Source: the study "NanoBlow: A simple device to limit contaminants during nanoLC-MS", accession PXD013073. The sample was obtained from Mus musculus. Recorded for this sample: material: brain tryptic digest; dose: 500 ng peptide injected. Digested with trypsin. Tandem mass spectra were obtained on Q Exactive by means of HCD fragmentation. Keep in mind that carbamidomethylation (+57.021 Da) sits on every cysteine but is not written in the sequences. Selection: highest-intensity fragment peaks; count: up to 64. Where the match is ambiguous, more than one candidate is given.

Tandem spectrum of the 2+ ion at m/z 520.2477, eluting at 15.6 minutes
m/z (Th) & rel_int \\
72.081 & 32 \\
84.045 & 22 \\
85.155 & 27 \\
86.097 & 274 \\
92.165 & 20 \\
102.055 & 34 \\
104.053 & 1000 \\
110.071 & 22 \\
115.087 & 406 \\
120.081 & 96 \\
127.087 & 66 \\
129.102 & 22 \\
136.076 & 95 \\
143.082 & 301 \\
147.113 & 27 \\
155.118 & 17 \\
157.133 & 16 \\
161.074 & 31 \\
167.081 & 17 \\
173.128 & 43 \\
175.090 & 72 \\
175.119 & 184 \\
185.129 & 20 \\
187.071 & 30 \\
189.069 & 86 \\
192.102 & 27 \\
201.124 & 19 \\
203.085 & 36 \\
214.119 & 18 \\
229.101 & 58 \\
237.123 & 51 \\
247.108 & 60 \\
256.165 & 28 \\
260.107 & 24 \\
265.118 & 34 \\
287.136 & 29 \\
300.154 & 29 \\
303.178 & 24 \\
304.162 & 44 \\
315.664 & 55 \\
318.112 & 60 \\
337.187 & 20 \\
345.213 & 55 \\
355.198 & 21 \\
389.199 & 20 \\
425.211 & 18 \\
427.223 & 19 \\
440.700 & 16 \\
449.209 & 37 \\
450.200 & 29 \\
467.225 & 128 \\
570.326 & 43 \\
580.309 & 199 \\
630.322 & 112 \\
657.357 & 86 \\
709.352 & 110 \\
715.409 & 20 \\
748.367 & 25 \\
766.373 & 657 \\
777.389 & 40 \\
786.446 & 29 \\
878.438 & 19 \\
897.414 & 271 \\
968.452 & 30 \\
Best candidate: AAMGELYER
ID confidence: almost certain, 99%
PTMs: none
Calculated mass: 1038.4804 Da
Explained intensity: 77%
Backbone bonds with an ion: 8 of 8
Protein: Neurofilament heavy polypeptide (Nefh, P19246)
Position in protein: 138-146
Observed mass: 1038.481 Da
Peak assignments: [(175.12, "y1 +R"), (304.16, "y2 +E"), (467.23, "y3 +Y"), (580.31, "y4 +L"), (709.35, "y5 +E"), (766.37, "y6 +G"), (897.41, "y7 +M"), (449.21, "y7^2"), (968.45, "y8 +A"), (143.08, "b2 +AA"), (287.14, "y2-NH3"), (450.20, "y3-NH3"), (748.37, "y6-H2O"), (440.70, "y7-NH3^2"), (115.09, "a2"), (161.07, "int MG-CO"), (175.09, "int AM-CO"), (187.07, "int GE"), (189.07, "int MG"), (203.09, "int AM"), (260.11, "int AMG"), (300.15, "int GEL"), (318.11, "int MGE"), (84.05, "immonium E-H2O"), (86.10, "immonium L/I"), (102.06, "immonium E"), (104.05, "immonium M"), (136.08, "immonium Y")]